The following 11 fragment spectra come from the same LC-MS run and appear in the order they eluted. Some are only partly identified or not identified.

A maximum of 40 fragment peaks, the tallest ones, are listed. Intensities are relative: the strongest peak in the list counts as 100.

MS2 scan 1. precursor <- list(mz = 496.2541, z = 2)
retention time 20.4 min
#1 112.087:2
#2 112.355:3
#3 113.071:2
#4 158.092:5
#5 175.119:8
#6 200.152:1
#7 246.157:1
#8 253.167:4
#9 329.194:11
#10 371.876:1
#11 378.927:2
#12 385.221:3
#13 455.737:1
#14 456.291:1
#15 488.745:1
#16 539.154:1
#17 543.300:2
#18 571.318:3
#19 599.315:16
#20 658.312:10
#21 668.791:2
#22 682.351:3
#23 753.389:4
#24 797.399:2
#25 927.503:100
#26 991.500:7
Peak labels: 112.087 is R-17 immonium | 158.092 is y1-17 | 175.119 is y1 | 246.157 is y2 | 253.167 is b2-17 | 329.194 is y3-64 | 385.221 is b3 | 571.318 is a5 | 599.315 is b5 | 658.312 is y6-64 | 682.351 is b6-64 | 753.389 is b7-64 | 991.500 is precursor
Hits: {"IRDVDM(ox)AR": "99%"}
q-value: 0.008; Protein: Flagellin (TPE_2046, S5ZW21); Position in protein: 239-246; Measured neutral mass: 990.494 Da; Order taken from the database: I1-D3, V4-D5

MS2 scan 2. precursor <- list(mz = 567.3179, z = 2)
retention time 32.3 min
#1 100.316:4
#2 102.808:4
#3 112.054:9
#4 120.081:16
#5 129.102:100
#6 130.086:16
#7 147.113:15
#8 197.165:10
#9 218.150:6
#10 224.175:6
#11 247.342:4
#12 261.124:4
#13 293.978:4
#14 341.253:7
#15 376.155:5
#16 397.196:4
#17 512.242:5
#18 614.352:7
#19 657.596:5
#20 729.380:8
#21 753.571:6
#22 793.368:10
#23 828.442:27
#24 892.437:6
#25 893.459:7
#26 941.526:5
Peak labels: 129.102 is y1-18 | 130.086 is y1-17 | 147.113 is y1 | 218.150 is y2 | 224.175 is b2-18 | 341.253 is b3 | 376.155 is int(DLM(ox)) | 397.196 is y7^2 | 614.352 is y6-64 | 729.380 is y7-64 | 793.368 is y7 | 828.442 is y8-64 | 892.437 is y8 | 941.526 is y9-64
Hits: {"KLVDLM(ox)AEAK": "90%"}
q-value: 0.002; Protein: Electron transfer flavoproteinalpha/beta-subunit (TPE_1252, S5ZMC3); Position in protein: 256-265; Measured neutral mass: 1132.621 Da; Order taken from the database: K1-L2, D4-E8

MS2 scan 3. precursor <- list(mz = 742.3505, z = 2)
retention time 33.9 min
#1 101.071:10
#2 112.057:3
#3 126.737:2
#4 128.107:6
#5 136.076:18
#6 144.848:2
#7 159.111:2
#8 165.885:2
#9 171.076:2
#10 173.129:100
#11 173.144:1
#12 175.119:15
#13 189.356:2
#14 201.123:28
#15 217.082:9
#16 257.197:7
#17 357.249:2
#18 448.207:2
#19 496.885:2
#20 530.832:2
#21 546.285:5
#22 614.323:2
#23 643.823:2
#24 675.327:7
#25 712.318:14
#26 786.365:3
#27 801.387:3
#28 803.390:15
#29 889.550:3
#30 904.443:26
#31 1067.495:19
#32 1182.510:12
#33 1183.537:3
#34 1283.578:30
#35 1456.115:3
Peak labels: 101.071 is Q immonium | 136.076 is Y immonium | 173.129 is a2 | 175.119 is y1 | 201.123 is b2 | 217.082 is int(TD) | 546.285 is y4 | 675.327 is y5 | 786.365 is y6-17 | 803.390 is y6 | 904.443 is y7 | 1067.495 is y8 | 1182.510 is y9 | 1283.578 is y10
Hits: {"TVTDYTQEEIER": "99%"}
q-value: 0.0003; Protein: Elongation factor G (TPE_1984, S6A120); Position in protein: 46-57; Measured neutral mass: 1482.686 Da; Order taken from the database: T1-V2, E9-E11

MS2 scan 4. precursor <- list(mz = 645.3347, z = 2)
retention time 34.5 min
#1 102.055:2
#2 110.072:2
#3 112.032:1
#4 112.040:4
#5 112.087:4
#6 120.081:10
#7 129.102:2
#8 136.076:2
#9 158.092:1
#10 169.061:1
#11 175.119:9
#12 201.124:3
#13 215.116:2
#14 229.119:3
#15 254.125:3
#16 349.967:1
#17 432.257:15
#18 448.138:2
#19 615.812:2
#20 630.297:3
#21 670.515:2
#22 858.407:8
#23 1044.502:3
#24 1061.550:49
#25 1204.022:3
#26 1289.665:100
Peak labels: 112.087 is R-17 immonium | 120.081 is F immonium | 158.092 is y1-17 | 175.119 is y1 | 201.124 is a2 | 215.116 is y2-17 | 229.119 is b2 | 432.257 is y4 | 858.407 is b7 | 1061.550 is y9 | 1289.665 is precursor
Hits: {"LDFNRPDSIGR": "90%"}
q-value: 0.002; Protein: Probable glycine dehydrogenase (decarboxylating) subunit 2 (gcvP2, S6A4C1); Position in protein: 304-314; Measured neutral mass: 1288.655 Da; Order taken from the database: L1-D2, F3-D7, S8-G10

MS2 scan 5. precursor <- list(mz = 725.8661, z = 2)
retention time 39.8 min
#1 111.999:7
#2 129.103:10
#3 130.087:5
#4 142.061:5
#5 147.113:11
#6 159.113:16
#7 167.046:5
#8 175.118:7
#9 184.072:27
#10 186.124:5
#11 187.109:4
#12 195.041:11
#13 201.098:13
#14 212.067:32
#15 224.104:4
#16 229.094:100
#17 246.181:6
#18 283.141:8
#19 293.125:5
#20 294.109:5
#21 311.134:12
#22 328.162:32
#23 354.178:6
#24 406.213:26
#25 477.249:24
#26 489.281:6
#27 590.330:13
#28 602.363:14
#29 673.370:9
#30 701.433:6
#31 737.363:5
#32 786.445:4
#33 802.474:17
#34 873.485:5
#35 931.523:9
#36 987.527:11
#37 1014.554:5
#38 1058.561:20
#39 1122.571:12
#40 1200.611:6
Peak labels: 159.113 is a2 | 175.118 is y1 | 187.109 is b2 | 489.281 is y4 | 602.363 is y5 | 701.433 is y6 | 802.474 is y7 | 931.523 is y8 | 1014.554 is y9-64
Hits: {"SVGEM(ox)ETVINLSR": "90%"}
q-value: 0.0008; Measured neutral mass: 1449.718 Da; Order taken from the database: S1-V2, G3-M5, N10-S12
Probably co-isolated: NNVANSLM(ox)IAC(cam)VK (2+, m/z 725.36): 147.113 is y1 | 229.094 is b2 | 246.181 is y2 | 328.162 is b3 | 406.213 is y3 | 477.249 is y4 | 590.330 is y5 | 1122.571 is y10

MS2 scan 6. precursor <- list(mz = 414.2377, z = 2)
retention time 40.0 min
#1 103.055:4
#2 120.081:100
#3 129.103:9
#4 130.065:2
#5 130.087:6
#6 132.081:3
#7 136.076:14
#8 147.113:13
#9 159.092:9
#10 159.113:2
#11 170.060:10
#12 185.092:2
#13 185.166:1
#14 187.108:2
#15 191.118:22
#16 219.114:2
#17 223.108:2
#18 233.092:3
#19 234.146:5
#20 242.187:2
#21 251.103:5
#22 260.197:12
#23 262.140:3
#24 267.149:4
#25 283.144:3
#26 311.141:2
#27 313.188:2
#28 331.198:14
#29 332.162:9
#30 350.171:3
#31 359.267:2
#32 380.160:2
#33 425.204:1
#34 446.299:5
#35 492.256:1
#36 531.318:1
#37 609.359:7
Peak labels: 120.081 is F immonium | 129.103 is y1-18 | 130.087 is y1-17 | 136.076 is Y immonium | 147.113 is y1 | 159.113 is int(SV-28) | 187.108 is int(SV) | 191.118 is a2 | 219.114 is b2 | 223.108 is int(YS-28) | 233.092 is int(YS-18) | 242.187 is y2-18 | 251.103 is int(YS) | 260.197 is y2 | 283.144 is int(FY-28) | 311.141 is int(FY) | 332.162 is int(YSV-18) | 350.171 is int(YSV) | 359.267 is y3 | 446.299 is y4 | 609.359 is y5
Hits: {"AFYSVIK": "50%", "AFYSVLK": "50%"}
These differ only by I and L, which have the same mass.
Measured neutral mass: 826.461 Da

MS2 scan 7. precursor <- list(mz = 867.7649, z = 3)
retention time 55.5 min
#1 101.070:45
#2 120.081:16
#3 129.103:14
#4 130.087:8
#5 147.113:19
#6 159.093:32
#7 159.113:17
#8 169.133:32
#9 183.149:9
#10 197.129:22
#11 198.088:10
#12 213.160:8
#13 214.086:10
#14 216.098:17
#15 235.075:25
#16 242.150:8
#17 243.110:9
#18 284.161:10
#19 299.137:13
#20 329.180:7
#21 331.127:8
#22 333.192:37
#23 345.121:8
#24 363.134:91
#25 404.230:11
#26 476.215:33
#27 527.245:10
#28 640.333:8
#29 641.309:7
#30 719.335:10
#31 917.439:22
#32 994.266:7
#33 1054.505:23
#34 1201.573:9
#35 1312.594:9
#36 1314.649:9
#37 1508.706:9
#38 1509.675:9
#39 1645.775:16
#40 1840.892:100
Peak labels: 101.070 is Q immonium | 120.081 is F immonium | 129.103 is y1-18 | 130.087 is y1-17 | 147.113 is y1 | 159.093 is W immonium | 169.133 is int(VP-28) | 197.129 is int(VP) | 198.088 is int(SQ-18) | 213.160 is int(LV) | 216.098 is int(SQ) | 235.075 is b2 | 242.150 is int(QL) | 284.161 is int(SVP) | 299.137 is b3-64 | 329.180 is int(SQL) | 331.127 is int(SNE) | 333.192 is y2 | 345.121 is b3-18 | 363.134 is b3 | 404.230 is y3 | 476.215 is b4 | 527.245 is int(PVSNE) | 640.333 is int(PVSNEL) | 917.439 is y8 | 1054.505 is y9 | 1201.573 is y10 | 1314.649 is y11 | 1840.892 is y16
Hits: {"M(ox)SQLVSVPVSNELFHNGNVEAWK": "99%"}
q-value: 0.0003; Protein: Uncharacterized protein (TPE_0042, S5ZR86); Position in protein: 243-265; Measured neutral mass: 2600.273 Da; Order taken from the database: M1-S2, V5-V7, P8-E12, N16-E20

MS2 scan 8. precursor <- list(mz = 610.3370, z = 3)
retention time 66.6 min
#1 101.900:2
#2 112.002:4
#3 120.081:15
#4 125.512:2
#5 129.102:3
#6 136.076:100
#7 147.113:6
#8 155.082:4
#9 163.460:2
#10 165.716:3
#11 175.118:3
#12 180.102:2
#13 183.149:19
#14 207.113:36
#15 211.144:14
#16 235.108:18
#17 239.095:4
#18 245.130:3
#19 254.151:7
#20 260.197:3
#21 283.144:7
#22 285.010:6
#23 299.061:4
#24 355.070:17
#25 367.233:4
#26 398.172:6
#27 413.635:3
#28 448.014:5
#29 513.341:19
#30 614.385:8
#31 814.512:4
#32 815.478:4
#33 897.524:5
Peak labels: 120.081 is F immonium | 129.102 is y1-18 | 136.076 is Y immonium | 147.113 is y1 | 155.082 is int(PG) | 183.149 is int(PI-28) | 207.113 is a2 | 211.144 is int(PI) | 235.108 is b2 | 245.130 is int(FP) | 254.151 is int(PGV) | 260.197 is y2 | 367.233 is int(PGVI) | 398.172 is b3 | 513.341 is y5 | 614.385 is y6 | 814.512 is y8
Hits: {"AYYFPIIM(ox)TVTPGVIK": "90%"}
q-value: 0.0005; Protein: LysM domain-containing protein (TPE_0466, S5ZK63); Position in protein: 89-104; Measured neutral mass: 1827.989 Da; Order taken from the database: A1-Y2, F4-M8, T9-V10, P12-V14

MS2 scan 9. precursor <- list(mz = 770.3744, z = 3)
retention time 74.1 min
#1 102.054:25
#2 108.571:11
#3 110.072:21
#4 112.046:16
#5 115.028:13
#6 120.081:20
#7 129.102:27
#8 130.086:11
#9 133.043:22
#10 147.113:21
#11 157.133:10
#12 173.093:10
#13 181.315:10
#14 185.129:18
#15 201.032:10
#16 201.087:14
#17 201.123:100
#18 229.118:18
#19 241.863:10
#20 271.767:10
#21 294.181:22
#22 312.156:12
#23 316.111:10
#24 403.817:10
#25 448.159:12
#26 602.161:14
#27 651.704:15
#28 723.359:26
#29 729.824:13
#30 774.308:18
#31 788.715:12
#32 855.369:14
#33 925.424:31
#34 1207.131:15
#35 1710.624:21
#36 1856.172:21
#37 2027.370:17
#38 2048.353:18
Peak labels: 102.054 is E immonium | 120.081 is F immonium | 129.102 is y1-18 | 130.086 is y1-17 | 147.113 is y1 | 157.133 is int(IA-28) | 173.093 is int(AE-28) | 185.129 is int(IA) | 201.087 is int(AE) | 201.123 is a2 | 229.118 is b2 | 294.181 is y2 | 312.156 is b3-18 | 316.111 is int(EGE) | 723.359 is y7 | 774.308 is b7 | 855.369 is b8-18 | 925.424 is y9
Hits: {"DLTEGEEVVIAEVSDGSEGVFK": "90%"}
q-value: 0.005; Protein: Arginine dihydrolase ArgZ/ArgE-like C-terminal second subdomain domain-containing protein (TPE_0504, S5ZSD7); Position in protein: 81-102; Measured neutral mass: 2308.101 Da; Order taken from the database: D1-L2, T3-E7, V8-V13, S14-D15, G16-V20

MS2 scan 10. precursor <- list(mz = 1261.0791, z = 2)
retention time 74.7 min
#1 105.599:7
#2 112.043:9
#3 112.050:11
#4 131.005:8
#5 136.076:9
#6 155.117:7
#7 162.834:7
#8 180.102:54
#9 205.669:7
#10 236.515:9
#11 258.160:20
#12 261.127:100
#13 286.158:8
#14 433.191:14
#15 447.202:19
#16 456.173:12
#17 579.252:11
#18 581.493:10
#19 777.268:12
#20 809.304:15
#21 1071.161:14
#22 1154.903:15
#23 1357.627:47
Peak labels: 136.076 is Y immonium | 258.160 is int(WV-28) | 261.127 is b2 | 286.158 is int(WV) | 433.191 is int(M(ox)WV) | 447.202 is b3 | 456.173 is int(YYE) | 579.252 is int(PGYNF) | 1357.627 is y12
Hits: {"IM(ox)WVYYEYPGYNFDDLAAFK": "60%"}
Measured neutral mass: 2520.144 Da

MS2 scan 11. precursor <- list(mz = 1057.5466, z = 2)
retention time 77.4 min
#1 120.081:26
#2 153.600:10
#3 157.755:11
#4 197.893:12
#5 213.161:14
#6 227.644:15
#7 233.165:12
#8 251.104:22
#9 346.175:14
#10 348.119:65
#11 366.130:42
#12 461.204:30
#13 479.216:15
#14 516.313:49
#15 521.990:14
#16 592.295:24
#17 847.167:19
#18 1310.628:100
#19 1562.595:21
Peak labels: 120.081 is F immonium | 213.161 is int(LV) | 251.104 is a2 | 348.119 is b3-18 | 366.130 is b3 | 461.204 is b4-18 | 479.216 is b4 | 516.313 is y6 | 592.295 is b5 | 1310.628 is y14
Hits: {"DYSILVIPGGFSYADALGAGK": "90%"}
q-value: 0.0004; Protein: Phosphoribosylformylglycinamidine synthetase I (purQ, S5ZQR7); Position in protein: 47-67; Measured neutral mass: 2113.079 Da; Order taken from the database: D1-S3, V6-I7, P8-D15, A16-K21

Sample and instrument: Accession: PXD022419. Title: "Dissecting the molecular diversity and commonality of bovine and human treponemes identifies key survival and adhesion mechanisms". Sample details: organism: Treponema pedis; material: cell pellet. The proteins underwent trypsin digestion. The instrument was Q Exactive.